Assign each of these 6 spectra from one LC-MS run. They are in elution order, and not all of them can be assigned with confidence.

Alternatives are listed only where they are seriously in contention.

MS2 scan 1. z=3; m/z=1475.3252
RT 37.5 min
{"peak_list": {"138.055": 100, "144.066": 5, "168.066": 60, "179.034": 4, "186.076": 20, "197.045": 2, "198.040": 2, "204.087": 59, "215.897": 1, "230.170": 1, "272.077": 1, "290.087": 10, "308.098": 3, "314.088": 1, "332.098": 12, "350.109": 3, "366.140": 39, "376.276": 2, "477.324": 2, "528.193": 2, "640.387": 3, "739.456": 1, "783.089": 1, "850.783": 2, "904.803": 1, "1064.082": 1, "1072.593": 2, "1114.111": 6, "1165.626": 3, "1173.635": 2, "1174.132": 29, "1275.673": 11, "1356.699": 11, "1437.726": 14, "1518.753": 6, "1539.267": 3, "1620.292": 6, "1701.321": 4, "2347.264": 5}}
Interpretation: [TMT6plex]-TIEQERN[Glycan:HexNAc5Hex4NeuGc2]ASFVYTK[TMT6plex] picked at isotope +2
Conf.: 0.90
Formula: C176[13C]8H295N29[15N]2O92; Bond coverage: 4 of 13; Residues the ladder does not order: T1-F10
Marked peaks:
ion	m/z
ox HexNAc fragment	138.055
ox HexNAc-2H2O	168.066
ox HexNAc	204.087
ox HexHexNAc	366.140
Y1++	1174.132
ox HexNAc-H2O	186.076
Y4++	1437.726
Y3++	1356.699
Y2++	1275.673
ox NeuGc-H2O	290.087
Y5++	1518.753
ox HexNAc fragment	144.066
Y1+	2347.264
ox NeuGc	308.098
y3+	640.387
Y0++	1072.593
y2+	477.324
ox Hex2HexNAc	528.193
y1+	376.276
Y2+++	850.783
Y3+++	904.803
Y1+++	783.089
y4+	739.456
intact tag	230.170

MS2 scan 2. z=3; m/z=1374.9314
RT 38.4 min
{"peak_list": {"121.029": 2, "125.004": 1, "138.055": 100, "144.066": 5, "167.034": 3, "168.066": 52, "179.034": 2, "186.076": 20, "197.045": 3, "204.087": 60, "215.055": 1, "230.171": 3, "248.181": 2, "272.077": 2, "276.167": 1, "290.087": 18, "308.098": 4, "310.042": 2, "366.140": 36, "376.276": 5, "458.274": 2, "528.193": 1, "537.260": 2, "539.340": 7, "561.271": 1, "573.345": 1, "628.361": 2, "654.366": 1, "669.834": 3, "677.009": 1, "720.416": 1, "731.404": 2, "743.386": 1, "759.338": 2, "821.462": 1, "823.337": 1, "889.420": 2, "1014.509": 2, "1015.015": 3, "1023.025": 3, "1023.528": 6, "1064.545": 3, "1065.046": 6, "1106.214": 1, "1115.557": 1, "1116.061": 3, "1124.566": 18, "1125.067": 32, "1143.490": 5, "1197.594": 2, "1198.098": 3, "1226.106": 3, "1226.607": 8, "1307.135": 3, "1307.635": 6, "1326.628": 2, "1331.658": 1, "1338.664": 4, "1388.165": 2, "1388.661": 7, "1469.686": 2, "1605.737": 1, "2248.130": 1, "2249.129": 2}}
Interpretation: [TMT6plex]-LTEFTHN[Glycan:HexNAc4Hex5Fuc1NeuGc1]STMDYK[TMT6plex] picked at isotope +2
Conf.: 0.90
Formula: C164[13C]8H272N24[15N]2O86S; Bond coverage: 6 of 12; Taxon: Mus musculus; Residues the ladder does not order: L1-E3, H6-M10
Marked peaks:
ion	m/z
ox HexNAc fragment	138.055
ox HexNAc	204.087
ox HexNAc-2H2O	168.066
ox HexHexNAc	366.140
Y1++ 13C	1125.067
ox HexNAc-H2O	186.076
ox NeuGc-H2O	290.087
Y1++	1124.566
Y2++ 13C	1226.607
y2+	539.340
Y4++ 13C	1388.661
y9-H2O+	1307.635
Y0++ 13C	1023.528
y1+	376.276
ox HexNAc fragment	144.066
ox NeuGc	308.098
Y3++	1307.135
Y2++	1226.106
intact tag	230.171
Y0++	1023.025
Y1+Fuc++ 13C	1198.098
Y4++	1388.165
Y1+ 13C	2249.129
Y1+Fuc++	1197.594
Y1+	2248.130
b5+	821.462
ox Hex2HexNAc	528.193
y3+	654.366
b3+	573.345
b4+	720.416

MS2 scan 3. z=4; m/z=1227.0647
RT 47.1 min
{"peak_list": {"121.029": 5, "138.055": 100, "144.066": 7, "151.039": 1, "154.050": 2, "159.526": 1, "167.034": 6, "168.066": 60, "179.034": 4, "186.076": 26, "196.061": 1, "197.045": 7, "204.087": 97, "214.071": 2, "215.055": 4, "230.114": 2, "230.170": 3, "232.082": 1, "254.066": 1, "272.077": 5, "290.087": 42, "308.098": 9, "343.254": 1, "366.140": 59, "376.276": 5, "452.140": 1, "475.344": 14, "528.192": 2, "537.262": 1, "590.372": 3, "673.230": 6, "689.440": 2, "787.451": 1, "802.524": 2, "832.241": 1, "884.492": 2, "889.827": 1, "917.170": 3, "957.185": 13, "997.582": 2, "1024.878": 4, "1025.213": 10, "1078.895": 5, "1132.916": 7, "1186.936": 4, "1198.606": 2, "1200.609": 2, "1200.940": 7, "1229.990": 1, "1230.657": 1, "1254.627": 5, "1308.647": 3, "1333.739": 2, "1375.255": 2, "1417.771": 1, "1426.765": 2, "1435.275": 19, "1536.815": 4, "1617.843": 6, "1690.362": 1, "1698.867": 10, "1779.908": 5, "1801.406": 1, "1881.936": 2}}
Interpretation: [TMT6plex]-IN[Glycan:HexNAc4Hex5NeuGc2]VSYTGERPSSNMVIVDVK[TMT6plex] picked at isotope +2
Conf.: 0.90
Formula: C195[13C]8H334N34[15N]2O99S; Bond coverage: 7 of 19; Taxon: Mus musculus; Residues the ladder does not order: N2-E8, R9-V15
Marked peaks:
ion	m/z
ox HexNAc fragment	138.055
ox HexNAc	204.087
ox HexNAc-2H2O	168.066
ox HexHexNAc	366.140
ox NeuGc-H2O	290.087
ox HexNAc-H2O	186.076
Y1++	1435.275
y2+	475.344
Y1+++	957.185
Y2+++ 13C	1025.213
Y4++	1698.867
ox NeuGc	308.098
Y4+++	1132.916
ox HexNAc fragment	144.066
Y3++	1617.843
y1+	376.276
Y3+++	1078.895
Y5++	1779.908
Y2++	1536.815
Y2+++	1024.878
Y5+++	1186.936
y3+	590.372
intact tag	230.170
y4+	689.440
ox Hex2HexNAc	528.192
y5+	802.524
Y0++	1333.739
b1+	343.254
y12++	787.451

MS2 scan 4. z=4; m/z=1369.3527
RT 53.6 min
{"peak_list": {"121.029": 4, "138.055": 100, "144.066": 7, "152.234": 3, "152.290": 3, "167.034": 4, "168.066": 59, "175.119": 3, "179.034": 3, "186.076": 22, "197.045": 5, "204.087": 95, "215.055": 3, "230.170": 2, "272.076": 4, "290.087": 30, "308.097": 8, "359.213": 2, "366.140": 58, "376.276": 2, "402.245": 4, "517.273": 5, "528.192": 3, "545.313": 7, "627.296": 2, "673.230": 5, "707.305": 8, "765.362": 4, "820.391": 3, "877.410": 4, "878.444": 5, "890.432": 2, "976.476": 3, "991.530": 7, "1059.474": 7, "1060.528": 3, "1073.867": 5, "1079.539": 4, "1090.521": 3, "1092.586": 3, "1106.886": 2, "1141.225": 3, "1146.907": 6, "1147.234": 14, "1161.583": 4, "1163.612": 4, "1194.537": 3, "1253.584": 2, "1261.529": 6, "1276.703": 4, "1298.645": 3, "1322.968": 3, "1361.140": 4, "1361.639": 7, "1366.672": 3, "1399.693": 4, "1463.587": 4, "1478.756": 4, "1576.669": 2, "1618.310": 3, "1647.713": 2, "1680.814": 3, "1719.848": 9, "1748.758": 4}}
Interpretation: [TMT6plex]-C[Carbamidomethyl]AMDLGVNYLGTVN[Glycan:HexNAc4Hex5NeuGc2]VTHTGIQC[Carbamidomethyl]QLWR picked at isotope +2
Conf.: 0.90
Formula: C221[13C]4H360N45[15N]O104S3; Bond coverage: 13 of 25; Taxon: Mus musculus; Residues the ladder does not order: C1-D4, G11-V15, G19-I20, Q21-W25
Marked peaks:
ion	m/z
ox HexNAc fragment	138.055
ox HexNAc	204.087
ox HexNAc-2H2O	168.066
ox HexHexNAc	366.140
ox NeuGc-H2O	290.087
ox HexNAc-H2O	186.076
Y1+++ 13C	1147.234
b14-H2O+	1719.848
ox NeuGc	308.097
b4+	707.305
ox HexNAc fragment	144.066
Y1+++	1146.907
y11+	1399.693
b18-H2O++	1079.539
b6+	877.410
y9+	1161.583
y8+	1060.528
b8+	1090.521
y1+	175.119
b10+	1366.672
y10+	1298.645
ox Hex2HexNAc	528.192
b5+	820.391
Y0++	1618.310
b7+	976.476
intact tag	230.170
y6+	890.432
b9+	1253.584

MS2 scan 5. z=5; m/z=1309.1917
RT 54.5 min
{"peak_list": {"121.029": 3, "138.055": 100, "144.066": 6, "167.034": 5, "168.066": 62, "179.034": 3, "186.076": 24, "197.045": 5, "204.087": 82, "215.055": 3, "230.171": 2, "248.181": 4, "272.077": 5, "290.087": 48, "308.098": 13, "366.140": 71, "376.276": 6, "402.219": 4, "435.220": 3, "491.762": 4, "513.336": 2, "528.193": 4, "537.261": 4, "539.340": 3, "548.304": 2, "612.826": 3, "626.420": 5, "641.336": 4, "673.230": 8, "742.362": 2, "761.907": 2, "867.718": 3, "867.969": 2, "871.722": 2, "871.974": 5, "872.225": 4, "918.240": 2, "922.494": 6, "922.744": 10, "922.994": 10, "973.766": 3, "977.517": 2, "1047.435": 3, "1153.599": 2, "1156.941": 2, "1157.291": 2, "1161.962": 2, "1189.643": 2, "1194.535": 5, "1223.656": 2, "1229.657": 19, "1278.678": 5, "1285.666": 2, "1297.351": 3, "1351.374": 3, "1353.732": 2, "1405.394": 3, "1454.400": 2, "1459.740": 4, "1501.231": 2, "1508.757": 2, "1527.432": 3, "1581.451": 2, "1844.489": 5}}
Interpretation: none found

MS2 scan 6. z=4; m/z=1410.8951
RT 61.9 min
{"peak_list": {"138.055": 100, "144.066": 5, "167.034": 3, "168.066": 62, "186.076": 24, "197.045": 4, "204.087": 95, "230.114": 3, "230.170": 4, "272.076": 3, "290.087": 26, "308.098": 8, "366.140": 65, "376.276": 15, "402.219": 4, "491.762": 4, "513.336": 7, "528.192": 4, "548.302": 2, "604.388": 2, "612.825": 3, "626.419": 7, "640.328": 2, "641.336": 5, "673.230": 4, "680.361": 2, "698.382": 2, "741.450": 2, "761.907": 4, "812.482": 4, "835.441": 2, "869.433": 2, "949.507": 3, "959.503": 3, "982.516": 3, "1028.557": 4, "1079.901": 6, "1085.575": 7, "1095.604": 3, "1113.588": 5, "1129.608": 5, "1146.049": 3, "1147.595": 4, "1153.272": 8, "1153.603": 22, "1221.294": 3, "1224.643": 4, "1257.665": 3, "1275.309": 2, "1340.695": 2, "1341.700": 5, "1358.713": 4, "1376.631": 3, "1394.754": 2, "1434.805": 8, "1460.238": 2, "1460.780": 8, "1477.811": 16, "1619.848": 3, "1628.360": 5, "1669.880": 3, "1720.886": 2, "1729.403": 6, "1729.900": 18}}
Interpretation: [TMT6plex]-GDTHTQILEGLQFNLTQTSEADIHK[TMT6plex] plus an N-glycan near 2385 Da; its composition is open, taking the precursor as the M+1 isotope peak
Conf.: 0.90
Marked peaks:
ion	m/z
ox HexNAc fragment	138.055
ox HexNAc	204.087
ox HexHexNAc	366.140
ox HexNAc-2H2O	168.066
ox HexNAc-H2O	186.076
Y1+++ 13C	1153.603
Y1++ 13C	1729.900
y1+	376.276
Y1+++	1153.272
y3+	626.419
y2+	513.336
Y0+++	1085.575
Y1++	1729.403
y8+	1129.608
b10++	641.336
ox HexNAc fragment	144.066
b9+	1224.643
intact tag	230.170
b12++	761.907
y7+	1028.557
y10+	1358.713
b2+	402.219
ox Hex2HexNAc	528.192
y5+	812.482
b7++	491.762
b7+	982.516
y9+	1257.665
b9++	612.825
b8+	1095.604
b13+	1669.880
int TQ	230.114
y4+	741.450
b13++	835.441
b6+	869.433
y10-H2O+	1340.695
b4+	640.328
b8++	548.302
b11+	1394.754

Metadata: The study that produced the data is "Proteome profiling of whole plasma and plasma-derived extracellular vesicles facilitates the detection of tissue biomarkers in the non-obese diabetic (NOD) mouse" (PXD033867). Sample origin: Mus musculus. Plasma from pre-diabetic NOD mice (a type 1 diabetes model) was profiled as whole depleted plasma and as plasma-derived extracellular vesicle fractions. The aim was to test whether parallel analysis increases proteome depth and helps find tissue-enriched proteins. Experimental condition: strain: NOD; fraction: HiRIEF fraction 01. Cleavage enzyme: trypsin. Acquisition: HCD on Q Exactive HF.